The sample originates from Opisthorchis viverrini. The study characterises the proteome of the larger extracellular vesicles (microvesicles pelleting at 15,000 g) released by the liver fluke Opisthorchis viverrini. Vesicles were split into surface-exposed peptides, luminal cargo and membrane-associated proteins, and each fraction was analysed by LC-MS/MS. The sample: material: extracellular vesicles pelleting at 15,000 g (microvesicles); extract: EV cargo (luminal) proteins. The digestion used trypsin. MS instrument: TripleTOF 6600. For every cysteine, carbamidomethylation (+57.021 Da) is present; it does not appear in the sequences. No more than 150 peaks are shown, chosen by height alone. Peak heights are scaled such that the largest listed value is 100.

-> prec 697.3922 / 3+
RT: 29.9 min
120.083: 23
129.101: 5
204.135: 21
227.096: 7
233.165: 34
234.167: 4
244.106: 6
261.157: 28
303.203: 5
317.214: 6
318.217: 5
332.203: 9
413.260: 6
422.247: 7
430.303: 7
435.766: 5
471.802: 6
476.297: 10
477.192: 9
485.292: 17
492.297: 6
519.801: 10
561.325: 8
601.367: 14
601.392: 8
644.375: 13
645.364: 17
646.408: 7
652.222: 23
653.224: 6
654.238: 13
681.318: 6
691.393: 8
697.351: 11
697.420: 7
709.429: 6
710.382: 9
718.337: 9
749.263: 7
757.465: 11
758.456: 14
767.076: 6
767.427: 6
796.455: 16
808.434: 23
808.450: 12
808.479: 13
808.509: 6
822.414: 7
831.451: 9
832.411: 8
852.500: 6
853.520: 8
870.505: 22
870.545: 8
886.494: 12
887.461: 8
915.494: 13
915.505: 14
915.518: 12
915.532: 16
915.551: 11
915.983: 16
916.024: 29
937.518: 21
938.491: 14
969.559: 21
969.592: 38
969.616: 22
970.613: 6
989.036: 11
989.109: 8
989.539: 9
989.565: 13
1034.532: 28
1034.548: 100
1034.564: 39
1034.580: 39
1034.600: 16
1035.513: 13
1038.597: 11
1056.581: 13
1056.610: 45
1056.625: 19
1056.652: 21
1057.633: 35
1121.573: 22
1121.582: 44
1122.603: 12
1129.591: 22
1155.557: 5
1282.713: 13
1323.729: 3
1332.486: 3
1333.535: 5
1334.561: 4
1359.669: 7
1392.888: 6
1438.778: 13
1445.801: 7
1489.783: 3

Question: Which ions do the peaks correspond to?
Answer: 120.083: imm. F, 129.101: y1-H2O, 204.135: y2, 233.165: a2, 234.167: a2 isotope, 261.157: b2, 317.214: y3, 332.203: b3, 430.303: y4, 435.766: b8++, 476.297: b9-H2O++, 485.292: b9++, 519.801: b10-H2O++, 601.392: b5, 691.393: precursor-H2O+++, 718.337: int PEYSQL, 808.450: y7, 822.414: b15-NH3++, 852.500: b8-H2O, 870.505: b8, 915.505: y17++, 937.518: y8, 969.592: b9, 989.036: y18++, 989.539: y18++ isotope, 1034.548: y9, 1038.597: b10-H2O, 1056.625: b10, 1121.582: y10, 1282.713: b12, 1445.801: b13, 1489.783: y14

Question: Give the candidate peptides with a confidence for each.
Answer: LFALRPATVSPEYSQLIGK
Match probability: 0.99
Competing matches: none found

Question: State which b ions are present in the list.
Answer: b2, b3, b5, b8, b9, b10, b12 and b13.

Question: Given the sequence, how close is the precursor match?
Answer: The calculated m/z equals 697.3930; accordingly, the error equals -1.1 ppm.

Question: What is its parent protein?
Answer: Serpin B6 domain protein (X801_08649, A0A1S8WM73), residues 96 to 114.